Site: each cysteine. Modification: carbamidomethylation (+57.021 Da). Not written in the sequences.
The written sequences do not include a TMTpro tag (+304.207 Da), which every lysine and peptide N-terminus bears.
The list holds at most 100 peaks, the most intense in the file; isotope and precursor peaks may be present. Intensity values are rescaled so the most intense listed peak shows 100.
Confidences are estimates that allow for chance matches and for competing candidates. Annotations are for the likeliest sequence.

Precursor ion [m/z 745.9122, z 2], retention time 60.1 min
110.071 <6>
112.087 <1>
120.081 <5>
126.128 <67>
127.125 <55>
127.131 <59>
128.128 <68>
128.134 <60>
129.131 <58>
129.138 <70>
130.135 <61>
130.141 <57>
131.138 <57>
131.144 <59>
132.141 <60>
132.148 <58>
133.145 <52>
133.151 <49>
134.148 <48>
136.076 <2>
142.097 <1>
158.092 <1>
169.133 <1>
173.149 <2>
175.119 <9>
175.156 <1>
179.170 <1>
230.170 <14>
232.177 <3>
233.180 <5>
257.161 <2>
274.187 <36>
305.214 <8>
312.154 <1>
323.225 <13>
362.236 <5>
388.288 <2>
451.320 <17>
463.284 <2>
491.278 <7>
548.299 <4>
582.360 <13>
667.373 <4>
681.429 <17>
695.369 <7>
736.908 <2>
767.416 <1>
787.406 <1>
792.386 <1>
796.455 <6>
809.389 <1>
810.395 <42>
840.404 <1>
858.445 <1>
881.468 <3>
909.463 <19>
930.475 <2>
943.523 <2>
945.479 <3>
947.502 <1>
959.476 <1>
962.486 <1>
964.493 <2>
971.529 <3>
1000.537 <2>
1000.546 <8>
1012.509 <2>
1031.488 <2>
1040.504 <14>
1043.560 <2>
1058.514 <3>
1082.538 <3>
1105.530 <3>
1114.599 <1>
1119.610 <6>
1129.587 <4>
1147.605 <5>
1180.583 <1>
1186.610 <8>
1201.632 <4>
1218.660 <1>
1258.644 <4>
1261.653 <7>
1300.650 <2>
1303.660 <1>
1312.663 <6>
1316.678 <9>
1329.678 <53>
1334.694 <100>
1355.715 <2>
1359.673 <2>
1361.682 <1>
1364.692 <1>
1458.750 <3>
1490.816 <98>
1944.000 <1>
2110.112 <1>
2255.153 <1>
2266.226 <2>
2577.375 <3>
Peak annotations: 451.320 is y1 +K, 582.360 is y2 +M, 681.429 is y3 +V, 796.455 is y4 +D, 943.523 is y5 +F, 1000.546 is y6 +G, 1129.587 is y7 +E, 362.236 is b1 +G, 491.278 is b2 +E, 548.299 is b3 +G, 695.369 is b4 +F, 810.395 is b5 +D, 909.463 is b6 +V, 1040.504 is b7 +M, 792.386 is b5-H2O, 463.284 is a2, 667.373 is a4, 881.468 is a6, 1012.509 is a7, 736.908 is prec-H2O²⁺, 1490.816 is prec, 120.081 is imm F, 305.214 is tag ion, 126.128 is reporter, 127.125 is reporter, 127.131 is reporter, 128.128 is reporter, 128.134 is reporter, 129.131 is reporter, 129.138 is reporter, 130.135 is reporter, 130.141 is reporter, 131.138 is reporter, 131.144 is reporter, 132.141 is reporter, 132.148 is reporter, 133.145 is reporter, 133.151 is reporter, 134.148 is reporter
Peptide: GEGFDVMK, 0.99
Modified residues: only the fixed ones; Elemental formula: C54[13C]14H109N11[15N]4O19S; Precursor mass error: +0.2 ppm; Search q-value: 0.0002; Neutral mass: 1489.810 Da; Order not shown by the fragments: none

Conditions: Derived from Rattus norvegicus. The sample: material: hippocampus; time: young adult (8 weeks old at start); tmt mix: ethanol gavage and water gavage rats; fraction: 24. Digestion protease: trypsin. MS used: Q Exactive HF.